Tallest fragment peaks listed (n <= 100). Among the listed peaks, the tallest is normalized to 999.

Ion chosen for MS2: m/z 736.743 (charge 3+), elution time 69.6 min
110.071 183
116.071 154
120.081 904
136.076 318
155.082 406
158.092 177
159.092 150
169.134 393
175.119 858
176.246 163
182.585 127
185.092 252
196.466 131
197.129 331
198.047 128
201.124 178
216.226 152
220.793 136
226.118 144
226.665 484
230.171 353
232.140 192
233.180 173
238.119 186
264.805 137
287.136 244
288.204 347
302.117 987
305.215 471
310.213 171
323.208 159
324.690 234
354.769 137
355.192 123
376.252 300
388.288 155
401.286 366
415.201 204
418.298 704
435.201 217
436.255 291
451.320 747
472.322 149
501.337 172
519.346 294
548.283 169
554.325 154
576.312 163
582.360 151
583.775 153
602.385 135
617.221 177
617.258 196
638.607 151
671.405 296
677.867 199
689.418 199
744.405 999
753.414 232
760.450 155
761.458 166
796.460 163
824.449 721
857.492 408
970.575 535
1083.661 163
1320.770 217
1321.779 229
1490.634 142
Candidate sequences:
- (tmtpro)-ITM(ox)SAPGM(ox)ILLPVIMER 99%
Molecular formula: C91[13C]7H171N21[15N]2O27S3
Monoisotopic mass: 2207.2052 Da
Share of listed intensity explained: 46%
Backbone bonds with an ion: 11 of 16
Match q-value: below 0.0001
Protein: Sideroflexin-2 (SFXN2, Q96NB2)
Neutral mass: 2207.207 Da
Stretches of unproven order: M3-S4, P6-M8, P12-V13, M15-E16
Fragment assignments:
158.092 → y1-NH3
175.119 → y1
226.118 → int APG
287.136 → y2-NH3
302.117 → int PGM(ox)
305.215 → whole tag
310.213 → int LPV
415.201 → int PGM(ox)I
418.298 → b1
435.201 → y3
501.337 → b2-H2O
519.346 → b2
548.283 → y4
602.385 → b3-CH4SO
689.418 → b4-CH4SO
744.405 → y6
753.414 → b4
760.450 → b5-CH4SO
796.460 → a5
824.449 → b5
857.492 → y7
970.575 → y8
1083.661 → y9
1320.770 → y12-CH4SO
1321.779 → y12-CH4SO M+1

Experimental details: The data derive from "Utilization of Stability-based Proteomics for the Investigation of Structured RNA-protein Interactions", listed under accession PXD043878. The sample derives from Homo sapiens. Conditions of this sample: strain: LNCaP; material: nuclear lysate. The sample was digested using trypsin. The mass spectrometer used was Orbitrap Exploris 480, with HCD as the fragmentation method.